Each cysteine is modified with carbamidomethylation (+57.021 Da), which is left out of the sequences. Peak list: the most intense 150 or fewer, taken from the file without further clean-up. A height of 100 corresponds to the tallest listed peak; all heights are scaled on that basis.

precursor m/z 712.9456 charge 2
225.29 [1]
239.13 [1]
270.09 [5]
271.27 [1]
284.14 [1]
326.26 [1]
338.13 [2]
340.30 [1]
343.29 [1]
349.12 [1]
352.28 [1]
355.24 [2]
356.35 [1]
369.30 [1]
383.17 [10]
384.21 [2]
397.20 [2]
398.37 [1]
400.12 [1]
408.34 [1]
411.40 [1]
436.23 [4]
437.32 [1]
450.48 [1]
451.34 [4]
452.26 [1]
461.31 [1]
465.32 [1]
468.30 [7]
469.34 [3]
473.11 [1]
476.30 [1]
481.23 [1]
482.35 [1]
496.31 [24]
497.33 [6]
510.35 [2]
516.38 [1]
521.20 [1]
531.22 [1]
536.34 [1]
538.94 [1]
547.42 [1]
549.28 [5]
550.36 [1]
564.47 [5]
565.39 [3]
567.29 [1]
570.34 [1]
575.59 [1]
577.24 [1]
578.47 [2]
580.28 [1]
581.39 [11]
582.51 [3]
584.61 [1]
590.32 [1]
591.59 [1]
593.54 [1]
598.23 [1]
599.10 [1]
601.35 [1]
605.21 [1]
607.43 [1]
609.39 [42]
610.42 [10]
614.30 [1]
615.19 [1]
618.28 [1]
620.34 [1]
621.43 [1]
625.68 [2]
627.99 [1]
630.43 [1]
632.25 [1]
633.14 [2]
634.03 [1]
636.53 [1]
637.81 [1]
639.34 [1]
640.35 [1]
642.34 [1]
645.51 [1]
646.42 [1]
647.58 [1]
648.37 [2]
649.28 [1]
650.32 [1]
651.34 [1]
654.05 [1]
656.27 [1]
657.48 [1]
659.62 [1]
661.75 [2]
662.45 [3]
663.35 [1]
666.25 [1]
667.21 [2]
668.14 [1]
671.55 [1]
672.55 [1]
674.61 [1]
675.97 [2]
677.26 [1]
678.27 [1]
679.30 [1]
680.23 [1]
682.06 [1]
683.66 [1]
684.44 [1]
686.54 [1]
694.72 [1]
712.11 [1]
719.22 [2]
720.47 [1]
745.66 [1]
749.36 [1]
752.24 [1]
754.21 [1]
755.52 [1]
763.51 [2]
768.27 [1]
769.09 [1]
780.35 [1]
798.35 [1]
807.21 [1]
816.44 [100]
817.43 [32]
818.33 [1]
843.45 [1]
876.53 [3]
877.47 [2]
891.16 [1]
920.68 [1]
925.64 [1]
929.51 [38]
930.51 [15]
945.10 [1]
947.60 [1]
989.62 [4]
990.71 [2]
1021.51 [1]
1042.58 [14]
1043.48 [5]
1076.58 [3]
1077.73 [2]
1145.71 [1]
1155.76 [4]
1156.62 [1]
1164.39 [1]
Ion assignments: 816.44 y8 | 609.39 b6 | 929.51 y9 | 817.43 y8 13C | 496.31 b5 | 930.51 y9 13C | 1042.58 y10 | 581.39 a6 | 383.17 b4 | 610.42 b6 13C | 468.30 a5 | 497.33 b5 13C | 1043.48 y10 13C | 270.09 b3 | 549.28 y5 | 436.23 y4 | 989.62 b10 | 1155.76 y11 | 662.45 y6 | 876.53 b9 | 1076.58 b11 | 719.22 y7 | 578.47 y11²⁺ | 990.71 b10 13C | 355.24 a4 | 1077.73 b11 13C | 877.47 b9 13C | 384.21 b4 13C | 550.36 y5 13C | 1156.62 y11 13C | 437.32 y4 13C | 663.35 y6 13C
Hits:
- GLVLILPGLLSSSR, firm
Mods: none | Calculated mass: 1423.8762 Da | Mass error: +0.3 ppm | Intensity explained: 75% | Source protein: AB hydrolase-1 domain-containing protein (TCDM_00679, V5BBC2) | Organism: Trypanosoma cruzi | Measured neutral mass: 1423.877 Da | Order not shown by the fragments: G1-V3, S12-R14

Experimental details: The sample is from Trypanosoma cruzi Dm28c. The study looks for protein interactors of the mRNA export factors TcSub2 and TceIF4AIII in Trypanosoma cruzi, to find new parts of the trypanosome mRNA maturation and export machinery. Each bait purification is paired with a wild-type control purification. Conditions of this sample: strain: Dm28c; genotype: wild type. Proteins were proteolysed with trypsin. MS/MS acquired on LTQ Orbitrap XL ETD. The fragment scans are low resolution (about ±0.5 m/z).